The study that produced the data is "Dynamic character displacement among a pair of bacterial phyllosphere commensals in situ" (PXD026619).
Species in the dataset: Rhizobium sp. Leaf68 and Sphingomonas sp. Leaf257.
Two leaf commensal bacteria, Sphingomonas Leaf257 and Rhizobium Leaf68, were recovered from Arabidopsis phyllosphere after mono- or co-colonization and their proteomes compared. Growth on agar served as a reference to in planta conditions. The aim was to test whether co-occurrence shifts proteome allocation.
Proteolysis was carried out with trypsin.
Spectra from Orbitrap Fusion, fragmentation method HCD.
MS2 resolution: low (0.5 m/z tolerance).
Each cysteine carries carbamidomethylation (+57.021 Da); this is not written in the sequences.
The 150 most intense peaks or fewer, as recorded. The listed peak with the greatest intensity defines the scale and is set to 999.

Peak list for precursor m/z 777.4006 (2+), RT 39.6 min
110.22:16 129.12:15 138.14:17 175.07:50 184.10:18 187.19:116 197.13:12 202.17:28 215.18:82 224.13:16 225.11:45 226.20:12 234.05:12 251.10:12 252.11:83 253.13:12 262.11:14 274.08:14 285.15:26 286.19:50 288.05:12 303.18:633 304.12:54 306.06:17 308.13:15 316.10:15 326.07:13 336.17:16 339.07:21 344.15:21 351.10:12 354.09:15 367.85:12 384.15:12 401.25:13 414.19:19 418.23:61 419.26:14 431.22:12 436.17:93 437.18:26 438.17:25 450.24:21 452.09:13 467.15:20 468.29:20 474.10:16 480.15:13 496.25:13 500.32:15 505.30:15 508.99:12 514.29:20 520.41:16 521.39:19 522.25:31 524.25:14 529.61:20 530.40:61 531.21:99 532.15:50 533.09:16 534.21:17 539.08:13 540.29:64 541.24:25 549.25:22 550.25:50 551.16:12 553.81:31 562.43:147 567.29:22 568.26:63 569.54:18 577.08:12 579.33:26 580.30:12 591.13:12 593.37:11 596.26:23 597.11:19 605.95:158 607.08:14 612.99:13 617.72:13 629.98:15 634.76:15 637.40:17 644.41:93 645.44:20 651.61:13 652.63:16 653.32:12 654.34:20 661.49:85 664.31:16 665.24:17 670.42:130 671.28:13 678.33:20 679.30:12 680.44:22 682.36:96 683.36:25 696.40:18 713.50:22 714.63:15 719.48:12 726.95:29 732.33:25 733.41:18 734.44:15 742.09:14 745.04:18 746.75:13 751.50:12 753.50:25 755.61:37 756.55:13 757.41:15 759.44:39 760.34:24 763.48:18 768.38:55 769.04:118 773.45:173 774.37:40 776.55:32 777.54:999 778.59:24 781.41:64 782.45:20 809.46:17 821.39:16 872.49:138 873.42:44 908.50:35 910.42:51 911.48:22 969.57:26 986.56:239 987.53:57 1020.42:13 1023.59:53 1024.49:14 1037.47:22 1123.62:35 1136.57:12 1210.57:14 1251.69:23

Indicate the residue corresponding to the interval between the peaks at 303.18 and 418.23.
The gap equals 115.05 and corresponds to aspartate (D), which has a residue mass of 115.03.

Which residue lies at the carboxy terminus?
R (arginine).

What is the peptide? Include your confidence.
TLESHNVEIIDQR [confident, 99%]

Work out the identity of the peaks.
175.07	y1
187.19	a2
197.13	b2-H2O
215.18	b2
285.15	y2-H2O
286.19	y2-NH3
303.18	y2
344.15	b3
401.25	y3-NH3
418.23	y3
419.26	y3 M+1
431.22	b4
514.29	y4-NH3
531.21	y4
540.29	a5
550.25	b5-H2O
551.16	b5-H2O M+1
562.43	y9++
568.26	b5
605.95	y10++
644.41	y5
645.44	y5 M+1
661.49	y11-H2O++
664.31	b6-H2O
670.42	y11++
682.36	b6
683.36	b6 M+1
763.48	b7-H2O
768.38	p-H2O++
773.45	y6
774.37	y6 M+1
781.41	b7
782.45	b7 M+1
872.49	y7
873.42	y7 M+1
910.42	b8
911.48	b8 M+1
969.57	y8-NH3
986.56	y8
987.53	y8 M+1
1023.59	b9
1024.49	b9 M+1
1123.62	y9
1210.57	y10
1251.69	b11

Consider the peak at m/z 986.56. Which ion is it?
At m/z 986.56 the ion is y8, which denotes the last 8 residues (NVEIIDQR), charge 1+.